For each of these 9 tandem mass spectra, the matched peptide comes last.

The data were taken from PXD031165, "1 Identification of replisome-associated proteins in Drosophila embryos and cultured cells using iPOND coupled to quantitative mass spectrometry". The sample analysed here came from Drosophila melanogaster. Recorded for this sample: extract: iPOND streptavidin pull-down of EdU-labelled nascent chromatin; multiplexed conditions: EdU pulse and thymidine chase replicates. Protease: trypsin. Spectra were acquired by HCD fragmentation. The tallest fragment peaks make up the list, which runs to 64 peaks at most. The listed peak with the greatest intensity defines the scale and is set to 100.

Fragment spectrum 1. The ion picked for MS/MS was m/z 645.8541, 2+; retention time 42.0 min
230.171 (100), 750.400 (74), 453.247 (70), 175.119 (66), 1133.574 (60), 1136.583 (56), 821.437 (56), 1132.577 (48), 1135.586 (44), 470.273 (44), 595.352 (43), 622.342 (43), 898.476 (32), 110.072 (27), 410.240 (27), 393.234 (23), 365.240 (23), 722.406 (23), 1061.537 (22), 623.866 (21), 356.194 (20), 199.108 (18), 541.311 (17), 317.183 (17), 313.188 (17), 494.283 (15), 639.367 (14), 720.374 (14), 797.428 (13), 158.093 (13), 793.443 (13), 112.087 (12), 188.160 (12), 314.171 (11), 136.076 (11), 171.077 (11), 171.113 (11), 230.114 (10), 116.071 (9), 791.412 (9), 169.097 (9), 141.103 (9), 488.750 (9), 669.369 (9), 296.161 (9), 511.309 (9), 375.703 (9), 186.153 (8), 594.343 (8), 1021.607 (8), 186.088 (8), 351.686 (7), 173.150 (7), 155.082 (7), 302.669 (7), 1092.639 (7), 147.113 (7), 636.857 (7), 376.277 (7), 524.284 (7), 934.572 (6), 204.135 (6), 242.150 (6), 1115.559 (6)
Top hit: [TMT6plex]-YTQQAPPTR
Chance of being right: 99%
Ion assignments: R-NH3 immonium (112.087); Y immonium (136.076); int. AP-CO (141.103); y1-NH3 (158.093); int. AP (169.097); int. PT-CO (171.113); y1 (175.119); int. PT (199.108); int. TQ (230.114); tag ion (230.171); int. PPT (296.161); y3-NH3 (356.194); a1 (365.240); b1 (393.234); y4-NH3 (453.247); y4 (470.273); b2 (494.283); y5-NH3 (524.284); y5 (541.311); a3 (594.343); b3 (622.342); y6 (669.369); a4 (722.406); b4 (750.400); a5 (793.443); y7 (797.428); b5 (821.437); y8 (898.476)

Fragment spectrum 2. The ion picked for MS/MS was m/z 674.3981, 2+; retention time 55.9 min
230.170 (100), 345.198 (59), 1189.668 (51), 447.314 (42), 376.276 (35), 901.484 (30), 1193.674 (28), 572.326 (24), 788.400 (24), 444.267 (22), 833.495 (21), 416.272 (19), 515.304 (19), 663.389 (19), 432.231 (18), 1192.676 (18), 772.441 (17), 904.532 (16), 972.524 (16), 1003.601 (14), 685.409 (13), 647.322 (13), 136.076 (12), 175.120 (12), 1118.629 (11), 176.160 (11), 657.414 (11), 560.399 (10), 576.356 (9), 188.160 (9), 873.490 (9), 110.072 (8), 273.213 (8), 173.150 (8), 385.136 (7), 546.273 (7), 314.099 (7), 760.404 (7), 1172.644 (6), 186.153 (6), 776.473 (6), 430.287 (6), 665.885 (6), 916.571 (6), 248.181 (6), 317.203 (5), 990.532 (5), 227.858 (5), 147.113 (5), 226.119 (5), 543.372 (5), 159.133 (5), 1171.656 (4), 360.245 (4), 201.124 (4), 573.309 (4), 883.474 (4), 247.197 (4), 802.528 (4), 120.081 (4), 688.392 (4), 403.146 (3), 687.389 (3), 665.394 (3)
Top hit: [TMT6plex]-DVAGLSEAK[TMT6plex]
Chance of being right: 99%
Ion assignments: int. LS (201.124); tag ion (230.170); a1 (317.203); b1 (345.198); y1 (376.276); a2 (416.272); y2-NH3 (430.287); b2 (444.267); y2 (447.314); b3 (515.304); b4 (572.326); y3 (576.356); a5 (657.414); y4 (663.389); precursor-H2O²⁺ (665.394); precursor-NH3²⁺ (665.885); b5 (685.409); b6 (772.441); y5 (776.473); y6 (833.495); a7 (873.490); b7-H2O (883.474); b7 (901.484); y7 (904.532); b8 (972.524); y8 (1003.601)

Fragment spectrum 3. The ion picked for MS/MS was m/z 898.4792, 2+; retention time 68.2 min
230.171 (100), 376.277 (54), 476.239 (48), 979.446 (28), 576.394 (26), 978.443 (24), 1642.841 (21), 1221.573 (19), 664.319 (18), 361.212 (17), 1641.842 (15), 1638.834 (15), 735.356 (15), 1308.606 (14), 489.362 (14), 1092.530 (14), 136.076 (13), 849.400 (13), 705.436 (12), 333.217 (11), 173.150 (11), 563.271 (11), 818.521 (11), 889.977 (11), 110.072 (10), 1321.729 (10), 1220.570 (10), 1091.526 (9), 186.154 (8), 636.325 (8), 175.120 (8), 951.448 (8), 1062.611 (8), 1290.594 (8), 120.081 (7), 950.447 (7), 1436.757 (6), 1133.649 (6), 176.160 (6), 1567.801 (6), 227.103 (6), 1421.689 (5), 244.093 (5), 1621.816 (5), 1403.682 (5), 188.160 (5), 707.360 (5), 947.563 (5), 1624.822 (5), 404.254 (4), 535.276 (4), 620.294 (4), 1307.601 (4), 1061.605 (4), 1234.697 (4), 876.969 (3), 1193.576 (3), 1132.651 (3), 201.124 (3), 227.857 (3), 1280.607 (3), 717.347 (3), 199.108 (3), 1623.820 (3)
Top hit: [TMT6plex]-MDSTANELESIK[TMT6plex]
Chance of being right: 99%
Ion assignments: int. SI (201.124); tag ion (230.171); int. NE (244.093); a1 (333.217); b1 (361.212); y1 (376.277); b2 (476.239); y2 (489.362); a3 (535.276); b3 (563.271); y3 (576.394); a4 (636.325); b4 (664.319); y4 (705.436); a5 (707.360); b5-H2O (717.347); b5 (735.356); y5 (818.521); b6 (849.400); y6 (947.563); a7 (950.447); a7 13C (951.448); b7 (978.443); b7 13C (979.446); y7 (1061.605); b8 (1091.526); y8 (1132.651); b9 (1220.570); b10 (1307.601)

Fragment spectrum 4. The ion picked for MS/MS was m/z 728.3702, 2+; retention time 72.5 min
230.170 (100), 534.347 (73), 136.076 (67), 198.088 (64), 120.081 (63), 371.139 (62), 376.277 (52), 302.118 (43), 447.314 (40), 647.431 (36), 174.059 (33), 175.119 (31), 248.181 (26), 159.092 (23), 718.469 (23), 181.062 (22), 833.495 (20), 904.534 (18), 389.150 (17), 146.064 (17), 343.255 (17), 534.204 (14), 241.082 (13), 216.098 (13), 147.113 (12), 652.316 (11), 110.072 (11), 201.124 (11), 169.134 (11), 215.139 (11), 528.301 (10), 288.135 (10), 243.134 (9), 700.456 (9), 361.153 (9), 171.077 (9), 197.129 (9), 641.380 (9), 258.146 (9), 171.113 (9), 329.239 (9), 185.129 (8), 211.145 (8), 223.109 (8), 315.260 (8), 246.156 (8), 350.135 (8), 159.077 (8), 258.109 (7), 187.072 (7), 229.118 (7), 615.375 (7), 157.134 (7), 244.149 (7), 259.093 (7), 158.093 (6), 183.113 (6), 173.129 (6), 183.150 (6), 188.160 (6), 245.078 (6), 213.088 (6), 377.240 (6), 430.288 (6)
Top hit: [Acetyl]-MQSYADALSAK[TMT6plex]
Chance of being right: 99%
Ion assignments: Y immonium (136.076); a1 (146.064); int. AL-CO (157.134); int. SA (159.077); int. LS-CO (173.129); b1 (174.059); int. LS-H2O (183.113); int. AL (185.129); int. AD (187.072); int. QS-H2O (198.088); int. LS (201.124); int. QS (216.098); tag ion (230.170); int. ADA (258.109); b2 (302.118); int. YAD (350.135); a3 (361.153); b3-H2O (371.139); y1 (376.277); b3 (389.150); y2-NH3 (430.288); y2 (447.314); b4-H2O (534.204); y3 (534.347); y4 (647.431); y5-H2O (700.456); y5 (718.469); y6 (833.495); y7 (904.534)

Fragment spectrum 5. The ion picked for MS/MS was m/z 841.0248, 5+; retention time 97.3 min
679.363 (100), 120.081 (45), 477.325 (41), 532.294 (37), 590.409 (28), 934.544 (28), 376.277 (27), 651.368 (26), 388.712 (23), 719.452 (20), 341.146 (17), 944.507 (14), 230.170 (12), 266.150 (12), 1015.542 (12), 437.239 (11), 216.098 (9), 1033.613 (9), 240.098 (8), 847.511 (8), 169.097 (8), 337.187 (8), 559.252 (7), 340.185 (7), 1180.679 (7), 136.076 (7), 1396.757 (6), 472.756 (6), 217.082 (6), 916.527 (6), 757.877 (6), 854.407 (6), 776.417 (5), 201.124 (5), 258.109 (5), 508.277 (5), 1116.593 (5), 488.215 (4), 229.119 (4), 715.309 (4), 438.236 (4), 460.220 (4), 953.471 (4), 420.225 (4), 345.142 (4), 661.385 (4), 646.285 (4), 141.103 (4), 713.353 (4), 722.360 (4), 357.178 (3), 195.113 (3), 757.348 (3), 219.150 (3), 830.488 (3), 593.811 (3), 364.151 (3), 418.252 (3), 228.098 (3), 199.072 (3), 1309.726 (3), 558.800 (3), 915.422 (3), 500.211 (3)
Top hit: [TMT6plex]-STNFPPAATSGGSGAVEQAPAGDFASSLSEFVSQELTK[TMT6plex]
Chance of being right: 90%
Ion assignments: F immonium (120.081); int. PA-CO (141.103); int. PA (169.097); int. PP (195.113); int. SE-H2O (199.072); int. SL (201.124); int. TN (216.098); int. SE (217.082); int. VE (229.119); tag ion (230.170); int. EQ-H2O (240.098); int. EQ (258.109); int. PPA (266.150); int. PPAA (337.187); int. PAGD (341.146); int. SQE (345.142); int. VEQ (357.178); int. SEF (364.151); y1 (376.277); b2 (418.252); int. PPAAT (438.236); int. TNFP (460.220); y2 (477.325); int. PAGDF (488.215); b3 (532.294); int. PAGDFA (559.252); y3 (590.409); a4 (651.368); b4 (679.363); y4 (719.452); b5 (776.417); y5-NH3 (830.488); y5 (847.511); y6-H2O (916.527); y6 (934.544); b7 (944.507); b8 (1015.542); y7 (1033.613); b9 (1116.593); y8 (1180.679); y9 (1309.726); y10 (1396.757)

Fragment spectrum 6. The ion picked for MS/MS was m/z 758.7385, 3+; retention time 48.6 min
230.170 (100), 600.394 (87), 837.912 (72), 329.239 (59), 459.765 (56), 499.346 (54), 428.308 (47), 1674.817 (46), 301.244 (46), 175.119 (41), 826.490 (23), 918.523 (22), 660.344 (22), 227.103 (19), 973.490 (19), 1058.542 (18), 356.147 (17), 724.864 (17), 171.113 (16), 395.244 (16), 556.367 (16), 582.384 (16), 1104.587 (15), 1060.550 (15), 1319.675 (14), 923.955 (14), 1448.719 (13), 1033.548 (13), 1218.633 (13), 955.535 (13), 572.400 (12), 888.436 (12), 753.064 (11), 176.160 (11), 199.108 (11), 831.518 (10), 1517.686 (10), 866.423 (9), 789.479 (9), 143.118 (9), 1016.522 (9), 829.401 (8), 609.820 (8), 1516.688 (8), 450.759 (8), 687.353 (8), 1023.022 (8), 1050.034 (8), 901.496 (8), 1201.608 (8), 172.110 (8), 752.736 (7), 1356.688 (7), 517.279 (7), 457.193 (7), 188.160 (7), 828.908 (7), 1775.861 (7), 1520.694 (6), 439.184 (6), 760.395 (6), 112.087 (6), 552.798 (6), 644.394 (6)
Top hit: [TMT6plex]-VVATPEETNADEQK[TMT6plex]ER
Chance of being right: 99%
Ion assignments: R-NH3 immonium (112.087); int. VA-CO (143.118); int. VA (171.113); y1 (175.119); int. TP (199.108); int. PE (227.103); tag ion (230.170); a1 (301.244); b1 (329.239); int. PEE (356.147); y4²⁺ (395.244); b2 (428.308); y5-H2O²⁺ (450.759); int. TPEE (457.193); y5²⁺ (459.765); b3 (499.346); y6²⁺ (517.279); y7²⁺ (552.798); a4 (572.400); b4-H2O (582.384); b4 (600.394); y8²⁺ (609.820); y3-NH3 (644.394); y9²⁺ (660.344); y10²⁺ (724.864); precursor-H2O³⁺ (752.736); precursor-NH3³⁺ (753.064); y4 (789.479); b6 (826.490); y12-H2O²⁺ (828.908); y12-NH3²⁺ (829.401); y12²⁺ (837.912); y13²⁺ (888.436); y5-NH3 (901.496); y5 (918.523); y14²⁺ (923.955); b7 (955.535); y15²⁺ (973.490); y6-NH3 (1016.522); y6 (1033.548); y7 (1104.587); y8-NH3 (1201.608); y8 (1218.633); y9 (1319.675); b11 (1356.688); y10 (1448.719); y12 (1674.817); y13 (1775.861)

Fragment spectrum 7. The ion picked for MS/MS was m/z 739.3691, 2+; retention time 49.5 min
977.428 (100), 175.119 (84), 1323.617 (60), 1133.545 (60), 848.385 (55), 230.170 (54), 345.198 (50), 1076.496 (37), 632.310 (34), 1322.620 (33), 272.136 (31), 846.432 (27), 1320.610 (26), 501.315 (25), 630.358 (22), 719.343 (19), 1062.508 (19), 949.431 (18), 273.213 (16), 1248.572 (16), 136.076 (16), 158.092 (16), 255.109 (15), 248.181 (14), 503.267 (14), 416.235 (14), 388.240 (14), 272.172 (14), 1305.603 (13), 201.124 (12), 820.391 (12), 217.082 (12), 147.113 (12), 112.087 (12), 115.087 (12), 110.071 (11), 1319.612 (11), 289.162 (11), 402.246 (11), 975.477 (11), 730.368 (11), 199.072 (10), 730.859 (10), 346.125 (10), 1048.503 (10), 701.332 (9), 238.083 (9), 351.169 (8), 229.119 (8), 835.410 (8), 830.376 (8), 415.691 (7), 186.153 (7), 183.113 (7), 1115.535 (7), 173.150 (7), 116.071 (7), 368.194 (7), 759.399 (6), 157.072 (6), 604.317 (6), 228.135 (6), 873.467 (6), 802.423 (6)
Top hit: [TMT6plex]-DASESEEVINR
Chance of being right: 99%
Ion assignments: R-NH3 immonium (112.087); y1-NH3 (158.092); y1 (175.119); int. SE-H2O (199.072); int. EV-CO (201.124); int. SE (217.082); int. IN (228.135); int. EV (229.119); tag ion (230.170); y2-NH3 (272.136); y2 (289.162); b1 (345.198); int. ESE (346.125); a2 (388.240); y3 (402.246); b2 (416.235); y4 (501.315); b3 (503.267); a4 (604.317); y5 (630.358); b4 (632.310); b5-H2O (701.332); b5 (719.343); precursor-H2O²⁺ (730.368); precursor-NH3²⁺ (730.859); y6 (759.399); a6 (820.391); b6-H2O (830.376); y7 (846.432); b6 (848.385); a7 (949.431); y8 (975.477); b7 (977.428); a8 (1048.503); y9 (1062.508); b8 (1076.496); y10-H2O (1115.535); y10 (1133.545)

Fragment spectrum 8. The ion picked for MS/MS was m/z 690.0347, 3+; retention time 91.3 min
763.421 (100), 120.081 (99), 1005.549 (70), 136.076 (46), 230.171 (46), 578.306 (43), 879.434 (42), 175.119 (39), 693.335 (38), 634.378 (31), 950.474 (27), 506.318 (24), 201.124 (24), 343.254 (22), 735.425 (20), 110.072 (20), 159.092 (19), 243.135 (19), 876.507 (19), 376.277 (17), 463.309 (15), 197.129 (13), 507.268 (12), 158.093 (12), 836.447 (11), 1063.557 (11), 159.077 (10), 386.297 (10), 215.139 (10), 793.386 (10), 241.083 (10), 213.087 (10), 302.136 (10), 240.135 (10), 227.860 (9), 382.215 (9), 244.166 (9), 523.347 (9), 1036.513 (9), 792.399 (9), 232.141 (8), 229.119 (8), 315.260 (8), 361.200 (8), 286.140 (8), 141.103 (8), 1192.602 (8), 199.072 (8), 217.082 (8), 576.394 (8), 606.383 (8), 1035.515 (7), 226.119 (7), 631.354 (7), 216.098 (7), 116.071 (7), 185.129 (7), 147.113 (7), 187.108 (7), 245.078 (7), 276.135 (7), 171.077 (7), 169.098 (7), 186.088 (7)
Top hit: [TMT6plex]-LYQEIEIASVDAFQGR
Chance of being right: 99%
Ion assignments: F immonium (120.081); Y immonium (136.076); y1-NH3 (158.093); int. AS (159.077); int. SV-H2O (169.098); y1 (175.119); int. IA (185.129); int. QG (186.088); int. SV (187.108); int. EI-CO (215.139); tag ion (230.171); y2 (232.141); int. EI (243.135); int. FQ (276.135); int. VDA (286.140); int. SVD (302.136); a1 (315.260); b1 (343.254); b2 (506.318); y4 (507.268); y5 (578.306); a3 (606.383); b3 (634.378); y6 (693.335); a4 (735.425); b4 (763.421); y7 (792.399); b5 (876.507); y8 (879.434); y9 (950.474); b6 (1005.549); y10 (1063.557); y11 (1192.602)

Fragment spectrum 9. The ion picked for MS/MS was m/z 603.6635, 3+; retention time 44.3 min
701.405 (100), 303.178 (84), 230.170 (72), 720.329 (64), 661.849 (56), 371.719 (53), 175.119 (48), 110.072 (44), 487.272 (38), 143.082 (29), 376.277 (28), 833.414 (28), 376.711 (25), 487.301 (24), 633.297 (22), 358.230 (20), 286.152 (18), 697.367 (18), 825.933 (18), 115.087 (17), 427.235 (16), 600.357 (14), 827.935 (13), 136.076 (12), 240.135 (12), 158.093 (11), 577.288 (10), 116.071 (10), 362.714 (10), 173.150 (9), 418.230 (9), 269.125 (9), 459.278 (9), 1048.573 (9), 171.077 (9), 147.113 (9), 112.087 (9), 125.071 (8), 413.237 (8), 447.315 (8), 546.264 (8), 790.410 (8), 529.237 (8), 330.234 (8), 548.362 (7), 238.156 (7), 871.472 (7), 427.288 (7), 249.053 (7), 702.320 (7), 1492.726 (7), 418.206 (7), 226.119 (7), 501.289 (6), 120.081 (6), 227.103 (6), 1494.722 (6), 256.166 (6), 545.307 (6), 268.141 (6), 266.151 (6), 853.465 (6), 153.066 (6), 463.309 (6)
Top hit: [TMT6plex]-STK[TMT6plex]TESDDALQR
Chance of being right: 90%
Ion assignments: R-NH3 immonium (112.087); y1-NH3 (158.093); y1 (175.119); tag ion (230.170); y2-NH3 (286.152); y2 (303.178); y4 (487.301); b8²⁺ (661.849); b9²⁺ (697.367)